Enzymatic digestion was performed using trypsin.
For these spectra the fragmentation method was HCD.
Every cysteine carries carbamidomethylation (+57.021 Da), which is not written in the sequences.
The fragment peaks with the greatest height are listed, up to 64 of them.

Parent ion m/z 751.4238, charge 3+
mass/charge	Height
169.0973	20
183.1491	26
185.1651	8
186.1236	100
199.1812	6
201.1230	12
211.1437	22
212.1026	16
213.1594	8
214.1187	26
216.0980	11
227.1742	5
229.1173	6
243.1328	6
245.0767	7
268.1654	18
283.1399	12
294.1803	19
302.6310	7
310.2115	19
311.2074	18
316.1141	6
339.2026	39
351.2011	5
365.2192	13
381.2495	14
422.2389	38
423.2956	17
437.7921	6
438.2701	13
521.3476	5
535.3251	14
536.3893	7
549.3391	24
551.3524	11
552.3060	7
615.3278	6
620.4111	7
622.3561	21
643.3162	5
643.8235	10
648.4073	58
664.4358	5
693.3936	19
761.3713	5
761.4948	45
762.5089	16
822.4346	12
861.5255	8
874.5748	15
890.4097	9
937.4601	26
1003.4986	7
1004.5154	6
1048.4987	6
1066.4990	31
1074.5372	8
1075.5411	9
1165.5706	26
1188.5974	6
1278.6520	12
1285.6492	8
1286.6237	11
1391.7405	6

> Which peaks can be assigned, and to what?
y2 = 294.18; y3 = 365.22; y4 = 422.24; y5 = 535.33; y5++ = 268.17; y6 = 622.36; y7 = 693.39; y8 = 822.43; y9 = 937.46; y10 = 1066.50; y11 = 1165.57; y12 = 1278.65; y13 = 1391.74; b2 = 214.12; b9 = 861.53; y10-H2O = 1048.50; a2 = 186.12; AP internal = 169.10; PI-CO internal = 183.15; LV-CO internal = 185.17; II-CO internal = 199.18; SI internal = 201.12; PI internal = 211.14; LV internal = 213.16; II internal = 227.17; VE internal = 229.12; ED internal = 245.08; VPI internal = 310.21; DEA internal = 316.11; PIGA internal = 339.20; APLV internal = 381.25; PLVI internal = 423.30; PIGAPL internal = 549.34

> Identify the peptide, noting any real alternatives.
NVPIGAPLVIIVEDEASIGAFK 99%